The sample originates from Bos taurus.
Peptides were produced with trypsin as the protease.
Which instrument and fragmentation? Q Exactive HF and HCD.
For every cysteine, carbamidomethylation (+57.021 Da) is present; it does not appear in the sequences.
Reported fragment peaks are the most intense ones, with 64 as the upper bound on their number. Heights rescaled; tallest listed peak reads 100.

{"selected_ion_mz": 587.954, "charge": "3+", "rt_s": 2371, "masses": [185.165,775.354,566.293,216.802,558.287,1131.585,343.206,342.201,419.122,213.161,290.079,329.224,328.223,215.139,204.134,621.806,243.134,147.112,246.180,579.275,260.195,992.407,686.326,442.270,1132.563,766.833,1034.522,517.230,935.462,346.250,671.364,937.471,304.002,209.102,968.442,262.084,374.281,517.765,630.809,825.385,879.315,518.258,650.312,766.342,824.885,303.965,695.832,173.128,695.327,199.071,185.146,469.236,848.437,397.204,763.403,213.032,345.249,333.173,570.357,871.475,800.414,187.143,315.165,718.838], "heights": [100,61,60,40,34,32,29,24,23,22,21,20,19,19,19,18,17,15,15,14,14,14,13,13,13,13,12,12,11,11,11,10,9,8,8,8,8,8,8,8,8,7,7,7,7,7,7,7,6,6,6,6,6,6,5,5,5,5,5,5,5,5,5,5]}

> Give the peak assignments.
147.112,y1+
185.165,a2+
204.134,y2+
213.161,b2+
215.139,internal EL-CO
243.134,internal EL
262.084,internal CE-CO
290.079,internal CE
315.165,y3-H2O+
333.173,y3+
419.122,internal CEE
469.236,y8++
517.765,y9++
558.287,y5+
566.293,y10++
621.806,y11-H2O++
630.809,y11++
671.364,y6+
686.326,y12-H2O++
695.327,y12++
695.832,y12++ isotope
766.342,y13-H2O++
766.833,y13-NH3++
775.354,y13++
800.414,y7+
824.885,y14++
825.385,b7+
937.471,y8+
1034.522,y9+
1131.585,y10+

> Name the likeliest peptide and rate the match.
LVCEEPPHELPQEGK (0.99)

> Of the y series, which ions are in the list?
y1, y2, y3, y5, y6, y7, y8, y9, y10, y11, y12, y13 and y14.